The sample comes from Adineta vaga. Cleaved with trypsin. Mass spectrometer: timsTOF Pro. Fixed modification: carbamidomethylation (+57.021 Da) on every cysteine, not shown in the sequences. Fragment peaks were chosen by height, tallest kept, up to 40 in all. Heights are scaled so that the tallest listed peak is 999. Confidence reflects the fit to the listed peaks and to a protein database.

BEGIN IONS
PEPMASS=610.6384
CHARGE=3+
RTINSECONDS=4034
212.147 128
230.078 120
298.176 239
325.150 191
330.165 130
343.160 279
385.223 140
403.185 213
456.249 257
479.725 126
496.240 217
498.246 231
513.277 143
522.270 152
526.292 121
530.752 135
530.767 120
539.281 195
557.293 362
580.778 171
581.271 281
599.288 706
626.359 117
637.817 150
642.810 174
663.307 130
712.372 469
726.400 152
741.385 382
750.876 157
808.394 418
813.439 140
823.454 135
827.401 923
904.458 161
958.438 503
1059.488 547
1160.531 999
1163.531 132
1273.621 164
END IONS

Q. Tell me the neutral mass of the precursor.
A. The neutral mass is 1828.893 Da, from (m/z − 1.00728) × 3.

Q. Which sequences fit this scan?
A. TIDNLITTMDLTHADR, probability 0.99

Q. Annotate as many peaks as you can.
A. 1160.531 (y(10)), 827.401 (y(7)), 599.288 (y(5)), 1059.488 (y(9)), 958.438 (y(8)), 712.372 (y(6)), 808.394 (y(14)++), 557.293 (b(5)), 581.271 (y(5)-H2O), 343.160 (internal-IDN), 498.246 (y(4)), 539.281 (b(5)-H2O), 580.778 (y(10)++), 1273.621 (y(11)), 750.876 (y(13)++), 330.165 (b(3)), 479.725 (y(8)++), 230.078 (internal-DN)

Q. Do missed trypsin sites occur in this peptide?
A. No site was missed.